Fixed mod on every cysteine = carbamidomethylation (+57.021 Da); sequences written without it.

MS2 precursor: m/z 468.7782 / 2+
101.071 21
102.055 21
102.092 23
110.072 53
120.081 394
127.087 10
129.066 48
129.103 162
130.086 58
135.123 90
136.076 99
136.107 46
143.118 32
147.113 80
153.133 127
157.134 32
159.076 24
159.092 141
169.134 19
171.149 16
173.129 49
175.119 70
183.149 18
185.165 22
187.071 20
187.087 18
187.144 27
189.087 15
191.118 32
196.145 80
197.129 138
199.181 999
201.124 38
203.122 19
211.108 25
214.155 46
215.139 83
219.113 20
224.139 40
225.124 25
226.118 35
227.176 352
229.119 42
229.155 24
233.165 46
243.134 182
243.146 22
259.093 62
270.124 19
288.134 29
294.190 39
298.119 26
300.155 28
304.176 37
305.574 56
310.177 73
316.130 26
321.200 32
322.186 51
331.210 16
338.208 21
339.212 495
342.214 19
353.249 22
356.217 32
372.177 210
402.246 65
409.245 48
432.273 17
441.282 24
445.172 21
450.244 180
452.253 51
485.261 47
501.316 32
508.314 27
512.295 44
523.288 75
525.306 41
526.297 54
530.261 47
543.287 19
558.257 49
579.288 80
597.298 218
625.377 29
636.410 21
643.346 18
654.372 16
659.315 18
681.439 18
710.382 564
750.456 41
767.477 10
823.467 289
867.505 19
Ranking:
- ILIEEWK[+6.0201], 0.99
Mods: a heavy SILAC label on K7
Molecular formula: C39[13C]6H71N9O12
Precursor mass error: -0.5 ppm
Cleavages seen: 5 of 6
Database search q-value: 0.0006
Taxon: Mus musculus
Measured neutral mass: 935.542 Da
Stretches of unproven order: none
Peak assignments:
* 153.133 = y1
* 339.212 = y2
* 597.298 = y4
* 710.382 = y5
* 823.467 = y6
* 227.176 = b2
* 135.123 = y1-H2O
* 136.107 = y1-NH3
* 321.200 = y2-H2O
* 322.186 = y2-NH3
* 450.244 = y3-H2O
* 579.288 = y4-H2O
* 199.181 = a2
* 215.139 = internal-IE-CO
* 225.124 = internal-IE-H2O
* 243.134 = internal-IE
* 259.093 = internal-EE
* 288.134 = internal-EW-CO
* 298.119 = internal-EW-H2O
* 316.130 = internal-EW
* 338.208 = internal-LIE-H2O
* 356.217 = internal-LIE
* 372.177 = internal-IEE
* 445.172 = internal-EEW
* 485.261 = internal-LIEE
* 558.257 = internal-IEEW
* 102.055 = imm(E)
* 159.092 = imm(W)

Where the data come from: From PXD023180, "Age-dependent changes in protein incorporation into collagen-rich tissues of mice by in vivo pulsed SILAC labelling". Origin (species): Mus musculus. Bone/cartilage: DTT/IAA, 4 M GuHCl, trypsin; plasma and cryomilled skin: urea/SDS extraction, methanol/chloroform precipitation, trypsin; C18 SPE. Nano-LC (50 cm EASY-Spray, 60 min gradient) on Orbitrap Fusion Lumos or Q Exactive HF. Sample details: treatment: pulsed SILAC heavy lysine diet. The protease used was trypsin. Fragment ions were generated by HCD.